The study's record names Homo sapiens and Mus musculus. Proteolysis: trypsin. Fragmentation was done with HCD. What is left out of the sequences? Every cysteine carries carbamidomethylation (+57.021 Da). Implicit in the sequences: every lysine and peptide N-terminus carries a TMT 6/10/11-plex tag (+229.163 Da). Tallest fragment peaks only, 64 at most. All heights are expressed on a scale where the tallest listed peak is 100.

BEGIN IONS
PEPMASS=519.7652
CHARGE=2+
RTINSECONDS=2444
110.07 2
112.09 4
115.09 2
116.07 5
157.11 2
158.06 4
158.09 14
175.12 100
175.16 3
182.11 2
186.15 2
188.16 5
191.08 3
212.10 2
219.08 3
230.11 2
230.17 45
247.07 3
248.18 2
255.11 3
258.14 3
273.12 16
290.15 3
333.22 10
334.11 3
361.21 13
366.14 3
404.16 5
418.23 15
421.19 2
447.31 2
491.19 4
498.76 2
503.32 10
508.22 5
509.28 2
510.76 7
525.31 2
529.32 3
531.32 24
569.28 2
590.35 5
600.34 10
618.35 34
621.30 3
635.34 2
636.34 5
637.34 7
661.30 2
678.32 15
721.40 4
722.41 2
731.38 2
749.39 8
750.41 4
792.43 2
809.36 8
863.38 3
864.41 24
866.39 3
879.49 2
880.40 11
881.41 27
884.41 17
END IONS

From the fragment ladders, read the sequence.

Since the precursor at m/z 519.7652 has charge 2+, its neutral mass is 1037.516 Da.

The y series is read from the C-terminus and starts from water plus a proton (19.018):
y1 175.12: +156.10 = R
y2 290.15: +115.03 = D
y3 421.19: +131.04 = M
y4 508.22: +87.03 = S
y5 621.30: +113.08 = L/I
y6 678.32: +57.02 = G
Last y ion to MH+: 360.20 = M with the terminal +229.16

b series, read from the N-terminus, starting from a proton (1.007):
b1 361.21: +360.20 = M with the terminal +229.16
b2 418.23: +57.02 = G
b3 531.32: +113.09 = L/I
b4 618.35: +87.03 = S
b5 749.39: +131.04 = M
b6 864.41: +115.02 = D
Going from the last b ion to the whole peptide (MH+ minus water): 156.10 = R

MGLSMDR matches; calculated mass 1037.520 Da. The steps do not tell L from I, so the letters chosen there are not shown by the ladders.

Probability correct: 99%
Labelled peaks: immonium R-17 112.09, y(1)-18 157.11, y(1)-17 158.09, y(1) 175.12, SM-28 internal 191.08, SM internal 219.08, intact tag 230.17, MD internal 247.07, GLS internal 258.14, y(2)-17 273.12, y(2) 290.15, a(1) 333.22, SMD internal 334.11, b(1) 361.21, y(3)-17 404.16, b(2) 418.23, y(3) 421.19, y(4)-17 491.19, a(3) 503.32, y(4) 508.22, prec-18(2+) 510.76, b(3) 531.32, a(4) 590.35, b(4)-18 600.34, b(4) 618.35, y(5) 621.30, y(6)-17 661.30, y(6) 678.32, a(5) 721.40, b(5)-18 731.38, b(5) 749.39, b(6) 864.41